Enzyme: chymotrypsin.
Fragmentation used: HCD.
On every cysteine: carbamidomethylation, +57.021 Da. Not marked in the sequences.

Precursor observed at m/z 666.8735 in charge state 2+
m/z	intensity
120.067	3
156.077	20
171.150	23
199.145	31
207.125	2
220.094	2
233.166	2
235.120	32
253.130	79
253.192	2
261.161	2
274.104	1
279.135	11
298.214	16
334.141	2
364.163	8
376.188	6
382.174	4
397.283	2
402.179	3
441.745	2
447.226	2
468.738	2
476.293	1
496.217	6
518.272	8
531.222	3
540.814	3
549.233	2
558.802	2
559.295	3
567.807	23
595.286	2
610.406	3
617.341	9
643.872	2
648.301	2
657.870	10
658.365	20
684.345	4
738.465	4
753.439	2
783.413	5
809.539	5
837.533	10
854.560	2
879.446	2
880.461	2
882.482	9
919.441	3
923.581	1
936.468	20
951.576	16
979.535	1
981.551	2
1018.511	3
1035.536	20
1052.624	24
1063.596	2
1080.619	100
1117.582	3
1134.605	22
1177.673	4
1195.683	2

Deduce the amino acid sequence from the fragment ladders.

The precursor's neutral mass is 1331.732 Da, given m/z 666.8735 and charge 2+.

y series, read from the C-terminus, beginning at water plus a proton (19.018):
y1 156.077: +137.059 = H
y2 253.130: +97.053 = P
y3 382.174: +129.044 = E
y4 496.217: +114.043 = N
y5 595.286: +99.069 = V
y7 879.446: +284.160 = perhaps Q + R (order unknown)
y8 936.468: +57.022 = G
y9 1035.536: +99.068 = V
y10 1134.605: +99.069 = V
Gap from the last y ion to MH+: 198.13 = possibly V + V

b series | from N-terminus | start H+ (1.007):
b2 199.145: +198.138 = possibly V + V
b3 298.214: +99.069 = V
b4 397.283: +99.069 = V
b6 610.406: +213.123 = perhaps G + R, or N + V (order unknown)
b7 738.465: +128.059 = Q
b8 837.533: +99.068 = V
b9 951.576: +114.043 = N
b10 1080.619: +129.043 = E
b11 1177.673: +97.054 = P
Gap from the last b ion to MH+ - H2O: 137.06 = H

Given the precursor mass, the b ion at 610.406 and the y ion at 879.446 break bonds that are 156.10 apart: R

That gives [gap 198.138]VVGRQVNEPH; these steps do not settle the rest.

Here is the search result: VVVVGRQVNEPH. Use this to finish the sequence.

VV accounts for the 198.138 gap (calc. 198.137).
The whole peptide comes to 1331.731 Da, against 1331.732 measured.

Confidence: secure, 99%
Matched peaks:
156.077 y1
171.150 a2
199.145 b2
235.120 y2-H2O
253.130 y2
298.214 b3
364.163 y3-H2O
382.174 y3
397.283 b4
468.738 y8++
476.293 b9++
496.217 y4
518.272 y9++
540.814 b10++
558.802 y10-H2O++
559.295 y10-NH3++
567.807 y10++
595.286 y5
610.406 b6
617.341 y11++
657.870 precursor-H2O++
658.365 precursor-NH3++
738.465 b7
809.539 a8
837.533 b8
879.446 y7
919.441 y8-NH3
923.581 a9
936.468 y8
951.576 b9
1018.511 y9-NH3
1035.536 y9
1052.624 a10
1063.596 b10-NH3
1080.619 b10
1117.582 y10-NH3
1134.605 y10
1177.673 b11